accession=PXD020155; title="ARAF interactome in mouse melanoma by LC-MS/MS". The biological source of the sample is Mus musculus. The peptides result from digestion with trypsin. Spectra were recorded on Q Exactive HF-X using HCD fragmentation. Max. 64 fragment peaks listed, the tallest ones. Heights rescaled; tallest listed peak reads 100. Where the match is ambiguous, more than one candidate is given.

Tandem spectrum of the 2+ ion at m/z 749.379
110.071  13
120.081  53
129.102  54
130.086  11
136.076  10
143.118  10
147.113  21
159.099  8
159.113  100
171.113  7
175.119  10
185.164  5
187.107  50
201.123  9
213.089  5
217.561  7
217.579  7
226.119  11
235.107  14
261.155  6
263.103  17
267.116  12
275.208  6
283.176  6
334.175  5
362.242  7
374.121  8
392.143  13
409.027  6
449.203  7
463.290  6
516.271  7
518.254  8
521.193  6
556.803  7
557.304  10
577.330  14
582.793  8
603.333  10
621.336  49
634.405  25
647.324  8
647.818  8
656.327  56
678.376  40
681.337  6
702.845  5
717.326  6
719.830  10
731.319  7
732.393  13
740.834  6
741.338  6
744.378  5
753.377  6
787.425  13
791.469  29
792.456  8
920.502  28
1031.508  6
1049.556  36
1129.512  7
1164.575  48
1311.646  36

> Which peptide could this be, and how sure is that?
- SVFDEELTNTSKK [very high, 99%]

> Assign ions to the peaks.
y1 147.113
y2 275.208
y3 362.242
y4 463.290
y5 577.330
y6 678.376
y7 791.469
y8 920.502
y9 1049.556
y10 1164.575
y10^2 582.793
y11 1311.646
y11^2 656.327
b2 187.107
b3 334.175
b4 449.203
y1-H2O 129.102
y1-NH3 130.086
y9-H2O^2 516.271
y11-H2O^2 647.324
y11-NH3^2 647.818
a2 159.113
int FD-CO 235.107
int FD 263.103
int DEE 374.121
int FDE 392.143
imm. F 120.081

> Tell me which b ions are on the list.
b2, b3 and b4.

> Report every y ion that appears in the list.
y1, y2, y3, y4, y5, y6, y7, y8, y9, y10 and y11.

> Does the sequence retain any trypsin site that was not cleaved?
1 (after K12).